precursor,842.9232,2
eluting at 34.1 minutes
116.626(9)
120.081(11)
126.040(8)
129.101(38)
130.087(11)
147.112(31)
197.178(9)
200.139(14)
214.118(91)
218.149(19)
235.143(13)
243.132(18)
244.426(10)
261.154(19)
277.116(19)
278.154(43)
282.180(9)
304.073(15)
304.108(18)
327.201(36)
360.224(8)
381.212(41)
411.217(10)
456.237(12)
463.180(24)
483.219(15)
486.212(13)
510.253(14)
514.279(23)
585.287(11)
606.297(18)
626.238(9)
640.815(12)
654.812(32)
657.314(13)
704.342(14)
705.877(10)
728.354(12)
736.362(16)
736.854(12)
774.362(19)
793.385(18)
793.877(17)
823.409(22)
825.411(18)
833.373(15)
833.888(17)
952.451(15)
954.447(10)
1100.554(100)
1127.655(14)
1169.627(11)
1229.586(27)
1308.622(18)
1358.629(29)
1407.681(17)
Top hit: VNLEEPTKMEHVMK 99%
Modifications: none; Elemental formula: C72H121N19O23S2; Mass error: -0.3 ppm; Backbone bonds with an ion: 10 of 13; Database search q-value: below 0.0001; Measured neutral mass: 1683.832 Da; Order taken from the database: P6-K8, M9-E10
Explained peaks:
m/z 129.101: y1-H2O
m/z 130.087: y1-NH3
m/z 147.112: y1
m/z 214.118: b2
m/z 243.132: internal LE
m/z 278.154: y2
m/z 327.201: b3
m/z 456.237: b4
m/z 514.279: y4
m/z 585.287: b5
m/z 606.297: y10-H2O 2+
m/z 654.812: b11 2+
m/z 704.342: b12 2+
m/z 736.362: y12 2+
m/z 774.362: y6
m/z 793.385: y13 2+
m/z 1100.554: y9
m/z 1229.586: y10
m/z 1308.622: b11
m/z 1358.629: y11
m/z 1407.681: b12

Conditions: The sample was prepared from Maribacter sp. MAR_2009_72. The sample: strain: MAR_2009_72 (DSM 29384); material: cells; medium: HaHa_100V with 0.3 g/L casamino acids; treatment: galactose; dose: 2 g/L; time: harvest at OD600 0.25. Proteins were cut into peptides with trypsin. The fragmentation method was HCD, and the measurements were made on Q Exactive HF.